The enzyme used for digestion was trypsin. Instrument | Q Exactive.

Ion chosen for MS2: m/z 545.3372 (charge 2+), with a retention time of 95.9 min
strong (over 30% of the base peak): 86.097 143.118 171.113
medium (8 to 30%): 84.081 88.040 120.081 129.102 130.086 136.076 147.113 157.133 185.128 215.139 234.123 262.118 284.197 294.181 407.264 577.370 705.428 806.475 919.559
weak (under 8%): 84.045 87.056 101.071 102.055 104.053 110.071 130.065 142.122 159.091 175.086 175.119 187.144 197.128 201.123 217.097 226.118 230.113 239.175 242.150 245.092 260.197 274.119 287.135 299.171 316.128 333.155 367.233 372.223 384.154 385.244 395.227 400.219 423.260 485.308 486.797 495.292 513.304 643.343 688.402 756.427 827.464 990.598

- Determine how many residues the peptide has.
  Number of residues: 10.

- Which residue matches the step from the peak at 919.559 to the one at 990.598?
  The separation is 71.039, consistent with alanine (A) at residue mass 71.037.

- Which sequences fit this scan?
  VALTQGLLFK
Conf.: confident
Close rivals: none close

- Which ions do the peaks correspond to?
  147.113 (y1), 294.181 (y2), 407.264 (y3), 577.370 (y5), 705.428 (y6), 806.475 (y7), 919.559 (y8), 990.598 (y9), 171.113 (b2), 284.197 (b3), 385.244 (b4), 513.304 (b5), 129.102 (y1-H2O), 130.086 (y1-NH3), 688.402 (y6-NH3), 395.227 (y7-NH3++), 486.797 (y9-H2O++), 367.233 (b4-H2O), 495.292 (b5-H2O), 143.118 (a2), 485.308 (a5), 157.133 (internal AL-CO), 185.128 (internal AL), 187.144 (internal LT-CO), 197.128 (internal LT-H2O), 215.139 (internal LT), 230.113 (internal TQ), 287.135 (internal TQG), 299.171 (internal QGL), 400.219 (internal LTQG), 84.045 (imm(Q-NH3)), 84.081 (imm(K-NH3)), 86.097 (imm(L/I)), 101.071 (imm(Q)), 120.081 (imm(F))

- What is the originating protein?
  Persulfide dioxygenase ETHE1, mitochondrial (ethe1, A0A8P4KDW4), residues 60 to 69.

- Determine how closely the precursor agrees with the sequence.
  Computed m/z 545.3370, giving +0.4 ppm error.

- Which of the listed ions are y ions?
  y1, y2, y3, y5, y6, y7, y8 and y9.